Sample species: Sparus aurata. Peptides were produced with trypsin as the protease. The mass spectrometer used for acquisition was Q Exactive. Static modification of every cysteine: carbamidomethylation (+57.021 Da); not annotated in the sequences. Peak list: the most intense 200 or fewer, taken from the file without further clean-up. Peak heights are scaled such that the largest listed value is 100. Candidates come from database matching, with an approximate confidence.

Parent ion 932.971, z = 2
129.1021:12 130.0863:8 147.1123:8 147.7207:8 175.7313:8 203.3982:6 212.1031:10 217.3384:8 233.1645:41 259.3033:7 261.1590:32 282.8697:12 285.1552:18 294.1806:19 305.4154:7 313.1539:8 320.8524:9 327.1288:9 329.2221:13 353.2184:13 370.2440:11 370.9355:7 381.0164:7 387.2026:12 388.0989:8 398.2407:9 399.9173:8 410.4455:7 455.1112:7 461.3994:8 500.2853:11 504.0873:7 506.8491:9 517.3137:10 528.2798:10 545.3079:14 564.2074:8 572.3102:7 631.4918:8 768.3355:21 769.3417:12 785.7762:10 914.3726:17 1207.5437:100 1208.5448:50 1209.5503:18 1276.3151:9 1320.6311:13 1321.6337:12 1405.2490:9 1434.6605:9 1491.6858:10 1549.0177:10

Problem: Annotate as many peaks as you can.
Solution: 147.1123 y1 +K, 294.1806 y2 +F, 768.3355 y6, 1207.5437 y10, 1320.6311 y11 +L, 1434.6605 y12 +N, 1491.6858 y13 +G, 261.1590 b2 +LF, 545.3079 b5 +IGN, 129.1021 y1-H2O, 130.0863 y1-NH3, 528.2798 b5-NH3, 233.1645 a2, 517.3137 a5, 212.1031 internal-PN, 285.1552 internal-IGN, 327.1288 internal-PND, 398.2407 internal-IGNL, 769.3417 y6 13C, 1208.5448 y10 13C, 1209.5503 y10 13C2, 1321.6337 y11 13C

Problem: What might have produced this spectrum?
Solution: LFIGNLPNDITEEDFK (99%)